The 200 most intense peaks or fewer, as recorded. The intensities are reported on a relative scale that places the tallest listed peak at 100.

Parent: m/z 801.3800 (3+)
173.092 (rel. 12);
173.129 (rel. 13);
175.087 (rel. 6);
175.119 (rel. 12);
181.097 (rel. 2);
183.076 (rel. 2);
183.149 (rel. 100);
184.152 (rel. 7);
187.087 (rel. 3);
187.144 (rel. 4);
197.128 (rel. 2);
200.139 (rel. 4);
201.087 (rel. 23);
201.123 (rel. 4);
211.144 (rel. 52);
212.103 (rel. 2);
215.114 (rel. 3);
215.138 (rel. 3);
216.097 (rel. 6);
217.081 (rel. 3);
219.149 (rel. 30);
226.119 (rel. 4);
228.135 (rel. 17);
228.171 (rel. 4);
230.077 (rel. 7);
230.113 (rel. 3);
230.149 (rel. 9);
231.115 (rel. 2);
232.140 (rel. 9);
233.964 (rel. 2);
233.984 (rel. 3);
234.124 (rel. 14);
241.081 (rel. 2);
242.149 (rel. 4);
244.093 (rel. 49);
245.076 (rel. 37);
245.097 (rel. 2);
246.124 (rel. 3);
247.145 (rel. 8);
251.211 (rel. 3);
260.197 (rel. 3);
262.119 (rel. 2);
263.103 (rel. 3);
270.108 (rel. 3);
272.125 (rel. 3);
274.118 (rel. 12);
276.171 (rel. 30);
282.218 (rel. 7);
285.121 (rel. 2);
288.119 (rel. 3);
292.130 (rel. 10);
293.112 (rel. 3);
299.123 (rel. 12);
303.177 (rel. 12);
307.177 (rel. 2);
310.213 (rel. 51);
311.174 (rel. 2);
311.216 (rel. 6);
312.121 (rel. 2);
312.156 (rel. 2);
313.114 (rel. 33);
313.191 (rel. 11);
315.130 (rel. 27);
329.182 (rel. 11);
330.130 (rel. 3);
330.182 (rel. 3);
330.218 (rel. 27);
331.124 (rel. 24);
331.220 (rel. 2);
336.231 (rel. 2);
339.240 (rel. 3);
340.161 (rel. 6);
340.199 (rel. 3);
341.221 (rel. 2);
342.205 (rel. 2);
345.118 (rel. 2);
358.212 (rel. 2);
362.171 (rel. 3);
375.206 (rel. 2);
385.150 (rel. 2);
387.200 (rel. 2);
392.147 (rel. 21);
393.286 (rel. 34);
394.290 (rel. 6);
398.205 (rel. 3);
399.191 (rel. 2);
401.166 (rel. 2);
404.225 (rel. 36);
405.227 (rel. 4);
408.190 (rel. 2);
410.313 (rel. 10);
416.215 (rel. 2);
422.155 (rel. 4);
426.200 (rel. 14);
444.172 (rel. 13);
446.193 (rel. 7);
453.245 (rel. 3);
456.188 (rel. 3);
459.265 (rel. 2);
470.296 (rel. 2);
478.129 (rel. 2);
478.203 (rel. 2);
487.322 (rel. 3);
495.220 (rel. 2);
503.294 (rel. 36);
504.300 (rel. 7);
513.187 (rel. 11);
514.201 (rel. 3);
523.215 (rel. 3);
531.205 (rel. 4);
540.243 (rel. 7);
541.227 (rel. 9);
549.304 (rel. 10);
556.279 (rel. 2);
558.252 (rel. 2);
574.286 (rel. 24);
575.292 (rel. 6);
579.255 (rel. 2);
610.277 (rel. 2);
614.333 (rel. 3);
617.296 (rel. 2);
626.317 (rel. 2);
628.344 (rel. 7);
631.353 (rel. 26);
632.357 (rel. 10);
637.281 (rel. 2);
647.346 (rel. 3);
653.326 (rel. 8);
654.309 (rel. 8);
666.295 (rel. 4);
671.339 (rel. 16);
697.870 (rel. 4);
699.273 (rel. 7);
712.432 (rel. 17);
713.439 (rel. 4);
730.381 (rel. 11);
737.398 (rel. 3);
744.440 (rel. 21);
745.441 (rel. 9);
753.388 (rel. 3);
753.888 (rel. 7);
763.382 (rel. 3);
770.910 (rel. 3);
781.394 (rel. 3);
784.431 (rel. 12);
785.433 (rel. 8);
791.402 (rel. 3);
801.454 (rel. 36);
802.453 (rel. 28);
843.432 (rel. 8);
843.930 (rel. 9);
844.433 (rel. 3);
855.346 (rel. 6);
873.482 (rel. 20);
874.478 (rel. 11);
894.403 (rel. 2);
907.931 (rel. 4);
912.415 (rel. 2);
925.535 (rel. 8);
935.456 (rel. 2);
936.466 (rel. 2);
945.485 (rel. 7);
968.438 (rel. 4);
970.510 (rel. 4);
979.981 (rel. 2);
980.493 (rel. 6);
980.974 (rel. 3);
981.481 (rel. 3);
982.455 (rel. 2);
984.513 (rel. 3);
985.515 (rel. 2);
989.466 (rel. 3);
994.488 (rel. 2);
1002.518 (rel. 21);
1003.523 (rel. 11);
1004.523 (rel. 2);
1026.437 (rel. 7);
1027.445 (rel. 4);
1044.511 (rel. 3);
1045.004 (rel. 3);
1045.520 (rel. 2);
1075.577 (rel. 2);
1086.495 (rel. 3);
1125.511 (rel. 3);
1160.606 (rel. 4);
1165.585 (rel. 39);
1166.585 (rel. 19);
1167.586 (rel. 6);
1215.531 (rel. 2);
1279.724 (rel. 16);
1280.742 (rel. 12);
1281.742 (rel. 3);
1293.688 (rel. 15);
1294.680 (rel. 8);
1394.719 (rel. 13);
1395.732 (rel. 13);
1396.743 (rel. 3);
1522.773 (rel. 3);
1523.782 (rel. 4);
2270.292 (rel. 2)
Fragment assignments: y1 = 175.119, y2 = 232.140, y3 = 303.177, y4 = 404.225, y5 = 503.294, y6 = 631.353, y7 = 744.440, y8 = 873.482, y9 = 1002.518, y10 = 1165.585, y11 = 1293.688, y11^2+ = 647.346, y12 = 1394.719, y12^2+ = 697.870, y13 = 1522.773, y14^2+ = 843.432, y15^2+ = 936.466, y16^2+ = 979.981, y17^2+ = 1044.511, b2 = 244.093, b3 = 315.130, b4 = 444.172, b5 = 531.205, y2-17 = 215.114, y4-17 = 387.200, y6-17 = 614.333, y6-18^2+ = 307.177, y9-18 = 984.513, y10-18^2+ = 574.286, y13-17^2+ = 753.388, b5-18 = 513.187, b6-18 = 699.273, b10-18^2+ = 610.277, a2 = 216.097, int(TAG-18) = 212.103, int(TAG) = 230.113, int(AES-18) = 270.108, int(AES) = 288.119, int(QVT-18) = 311.174, int(EAE-18) = 312.121, int(QVT) = 329.182, int(EAE) = 330.130, int(LQV) = 341.221, int(YEE) = 422.155, int(WYQT) = 579.255, b2 iso1 = 245.097, int(QVT) iso1 = 330.182, y4 iso1 = 405.227, y5 iso1 = 504.300, y6 iso1 = 632.357, y7 iso1 = 745.441, y14^2+ iso1 = 843.930, y14^2+ iso2 = 844.433, y8 iso1 = 874.478, y9-18 iso1 = 985.515, y9 iso1 = 1003.523, y9 iso2 = 1004.523, y10 iso1 = 1166.585, y10 iso2 = 1167.586, y11 iso1 = 1294.680, y12 iso1 = 1395.732, y12 iso2 = 1396.743, y13 iso1 = 1523.782
Potential peptides:
1. (carb)-AEAESWYQTKYEELQVTAGR, high, 99%
Modified residues: carbamylation on the N-terminus
Molecular formula: C105H156N28O37
Monoisotopic mass: 2401.1186 Da
Precursor mass error: -0.2 ppm
Explained intensity: 35%
Bond coverage: 18 of 19

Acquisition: Biological source: Homo sapiens. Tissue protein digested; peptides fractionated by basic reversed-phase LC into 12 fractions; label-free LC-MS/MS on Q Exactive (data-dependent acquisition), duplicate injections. The sample: material: lung tissue; clinical group: lung squamous cell carcinoma tumor; method: label-free LC-MS/MS, Q Exactive, basic reversed-phase fractionation; fraction: bRPLC fraction 05. The proteins were cleaved with trypsin. Fragmentation = HCD.